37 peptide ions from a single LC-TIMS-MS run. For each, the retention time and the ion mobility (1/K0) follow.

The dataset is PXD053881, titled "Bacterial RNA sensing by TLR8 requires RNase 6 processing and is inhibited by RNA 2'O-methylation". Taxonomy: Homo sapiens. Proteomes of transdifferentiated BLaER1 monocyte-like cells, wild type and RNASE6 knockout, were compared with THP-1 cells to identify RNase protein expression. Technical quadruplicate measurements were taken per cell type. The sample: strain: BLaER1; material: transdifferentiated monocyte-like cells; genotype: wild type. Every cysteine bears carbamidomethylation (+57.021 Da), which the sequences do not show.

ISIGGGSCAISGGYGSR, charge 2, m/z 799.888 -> 1/K0 1.031, RT 43.2 min
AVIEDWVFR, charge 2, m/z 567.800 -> 1/K0 0.876, RT 73.8 min
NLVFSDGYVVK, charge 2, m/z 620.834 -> 1/K0 0.937, RT 60.0 min
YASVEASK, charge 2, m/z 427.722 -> 1/K0 0.777, RT 5.6 min
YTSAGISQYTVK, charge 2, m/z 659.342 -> 1/K0 0.961, RT 33.1 min
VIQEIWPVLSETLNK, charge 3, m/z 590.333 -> 1/K0 0.860, RT 86.3 min
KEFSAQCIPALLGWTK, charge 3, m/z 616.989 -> 1/K0 0.818, RT 80.7 min
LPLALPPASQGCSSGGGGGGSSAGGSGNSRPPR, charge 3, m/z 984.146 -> 1/K0 1.192, RT 42.6 min
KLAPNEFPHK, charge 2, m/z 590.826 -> 1/K0 0.895, RT 11.3 min
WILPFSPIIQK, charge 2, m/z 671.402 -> 1/K0 0.956, RT 87.9 min
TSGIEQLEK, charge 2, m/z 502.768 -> 1/K0 0.810, RT 20.9 min
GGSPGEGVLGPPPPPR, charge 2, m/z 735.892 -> 1/K0 1.001, RT 39.0 min
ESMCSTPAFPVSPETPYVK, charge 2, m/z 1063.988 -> 1/K0 1.167, RT 68.7 min
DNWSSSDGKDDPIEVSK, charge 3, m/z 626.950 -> 1/K0 0.833, RT 35.3 min
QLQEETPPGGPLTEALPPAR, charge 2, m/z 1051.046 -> 1/K0 1.173, RT 65.1 min
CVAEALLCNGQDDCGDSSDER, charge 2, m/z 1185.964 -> 1/K0 1.211, RT 47.8 min
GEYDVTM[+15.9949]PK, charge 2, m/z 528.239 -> 1/K0 0.844, RT 15.6 min
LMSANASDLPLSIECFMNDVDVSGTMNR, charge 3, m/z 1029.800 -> 1/K0 1.020, RT 93.5 min
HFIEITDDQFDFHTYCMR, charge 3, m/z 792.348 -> 1/K0 1.004, RT 72.4 min
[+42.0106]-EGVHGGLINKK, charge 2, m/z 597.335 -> 1/K0 0.935, RT 10.0 min
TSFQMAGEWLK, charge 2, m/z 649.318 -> 1/K0 0.935, RT 69.0 min
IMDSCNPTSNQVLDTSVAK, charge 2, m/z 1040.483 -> 1/K0 1.178, RT 49.1 min
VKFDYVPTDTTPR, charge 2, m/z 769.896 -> 1/K0 1.078, RT 42.5 min
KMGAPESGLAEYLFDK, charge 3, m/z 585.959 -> 1/K0 0.818, RT 70.6 min
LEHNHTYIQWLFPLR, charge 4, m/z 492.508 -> 1/K0 0.821, RT 77.3 min
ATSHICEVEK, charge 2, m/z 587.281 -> 1/K0 0.916, RT 7.1 min
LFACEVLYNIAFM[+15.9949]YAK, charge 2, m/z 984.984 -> 1/K0 1.162, RT 92.2 min
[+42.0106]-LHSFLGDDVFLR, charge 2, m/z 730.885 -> 1/K0 1.007, RT 82.2 min
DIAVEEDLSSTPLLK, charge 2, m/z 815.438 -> 1/K0 1.050, RT 76.4 min
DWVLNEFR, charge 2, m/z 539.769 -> 1/K0 0.869, RT 73.1 min
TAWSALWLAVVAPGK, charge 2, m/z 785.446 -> 1/K0 1.115, RT 90.9 min
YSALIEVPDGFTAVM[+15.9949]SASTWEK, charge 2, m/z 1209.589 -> 1/K0 1.281, RT 85.3 min
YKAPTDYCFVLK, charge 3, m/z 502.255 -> 1/K0 0.846, RT 53.6 min
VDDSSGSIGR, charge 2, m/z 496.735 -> 1/K0 0.813, RT 8.1 min
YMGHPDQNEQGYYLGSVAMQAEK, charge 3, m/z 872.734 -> 1/K0 0.949, RT 57.3 min
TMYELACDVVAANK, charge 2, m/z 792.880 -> 1/K0 1.024, RT 67.7 min
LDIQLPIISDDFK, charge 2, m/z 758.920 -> 1/K0 1.010, RT 87.8 min